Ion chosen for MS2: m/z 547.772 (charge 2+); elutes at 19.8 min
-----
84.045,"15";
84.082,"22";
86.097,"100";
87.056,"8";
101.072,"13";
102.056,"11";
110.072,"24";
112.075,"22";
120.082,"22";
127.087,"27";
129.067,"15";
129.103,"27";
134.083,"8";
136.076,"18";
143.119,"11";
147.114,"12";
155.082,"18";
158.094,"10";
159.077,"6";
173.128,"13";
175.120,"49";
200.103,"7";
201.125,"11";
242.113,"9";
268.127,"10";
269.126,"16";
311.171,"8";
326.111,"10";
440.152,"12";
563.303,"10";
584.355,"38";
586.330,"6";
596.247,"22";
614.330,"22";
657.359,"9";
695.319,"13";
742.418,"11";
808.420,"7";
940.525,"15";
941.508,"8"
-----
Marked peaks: 86.097 is immonium L/I, 175.120 is y1, 596.247 is y5, 269.126 is b4-H2O, 129.067 is b2, 101.072 is a2, 695.319 is y6, 440.152 is y3, 158.094 is y1-NH3, 326.111 is y2, 87.056 is immonium N, 200.103 is b3
Potential peptides:
  AGASIVGVNC[+47.9847]R	0.90
Modifications: trioxidation on C10; Chemical formula: C42H75N15O17S; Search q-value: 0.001; Organism: Homo sapiens

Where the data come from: Organism(s): Homo sapiens. Sample details: material: kidney biopsy, formalin-fixed paraffin-embedded; clinical group: focal segmental glomerulosclerosis (children). Digestion was done with trypsin. Acquisition: HCD on Q Exactive HF.